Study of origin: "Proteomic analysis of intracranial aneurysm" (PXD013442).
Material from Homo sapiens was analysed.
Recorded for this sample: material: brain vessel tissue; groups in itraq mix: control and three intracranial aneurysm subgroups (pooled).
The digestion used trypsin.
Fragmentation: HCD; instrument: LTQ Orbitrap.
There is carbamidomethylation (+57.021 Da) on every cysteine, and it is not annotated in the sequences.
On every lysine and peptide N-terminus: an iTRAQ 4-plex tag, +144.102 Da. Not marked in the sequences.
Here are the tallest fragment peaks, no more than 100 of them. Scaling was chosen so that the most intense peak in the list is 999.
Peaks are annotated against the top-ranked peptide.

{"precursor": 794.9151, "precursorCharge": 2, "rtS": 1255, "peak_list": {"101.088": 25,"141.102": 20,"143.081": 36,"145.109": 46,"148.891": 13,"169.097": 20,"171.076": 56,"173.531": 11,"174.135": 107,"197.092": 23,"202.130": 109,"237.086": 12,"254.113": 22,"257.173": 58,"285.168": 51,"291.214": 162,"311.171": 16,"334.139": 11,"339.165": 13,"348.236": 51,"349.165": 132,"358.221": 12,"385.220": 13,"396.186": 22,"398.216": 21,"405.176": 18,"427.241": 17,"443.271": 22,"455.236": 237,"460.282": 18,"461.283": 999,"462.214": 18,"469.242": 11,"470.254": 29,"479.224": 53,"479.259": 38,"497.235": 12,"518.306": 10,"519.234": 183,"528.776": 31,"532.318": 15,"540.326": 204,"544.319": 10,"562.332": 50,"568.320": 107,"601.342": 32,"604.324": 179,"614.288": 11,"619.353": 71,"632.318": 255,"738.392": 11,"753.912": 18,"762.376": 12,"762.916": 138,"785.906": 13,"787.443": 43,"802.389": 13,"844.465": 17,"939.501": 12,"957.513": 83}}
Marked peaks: PA-28 internal at 141.102 | P[Oxidation]G-28 internal at 143.081 | whole tag at 145.109 | PA internal at 169.097 | P[Oxidation]G internal at 171.076 | a1 at 174.135 | b1 at 202.130 | b2-64 at 285.168 | y1 at 291.214 | P[Oxidation]GPA internal at 339.165 | y2 at 348.236 | b2 at 349.165 | y7-18^2 at 385.220 | P[Oxidation]GPAG internal at 396.186 | b3-64 at 398.216 | y3-18 at 443.271 | b4-64 at 455.236 | y3 at 461.283 | b3 at 462.214 | y9-18^2 at 470.254 | y9^2 at 479.259 | P[Oxidation]GPAGT internal at 497.235 | b4 at 519.234 | y4-18 at 544.319 | y4 at 562.332 | b5-64 at 568.320 | y5-18 at 601.342 | a5 at 604.324 | y5 at 619.353 | b5 at 632.318 | b7-64 at 738.392 | prec-64^2 at 762.916 | prec-18^2 at 785.906 | y7 at 787.443 | b7 at 802.389 | y8 at 844.465 | y9-18 at 939.501 | y9 at 957.513
Best match: GM[Oxidation]P[Oxidation]GLP[Oxidation]GPAGTP[Oxidation]GK
Probability correct: 90%
Modified residues: oxidation on M2, oxidation on P3, oxidation on P6 and oxidation on P12; Calculated monoisotopic mass: 1587.8170 Da; Explained intensity: 85%; Bonds covered: 12 of 13; Taxon: Homo sapiens; Observed mass: 1587.816 Da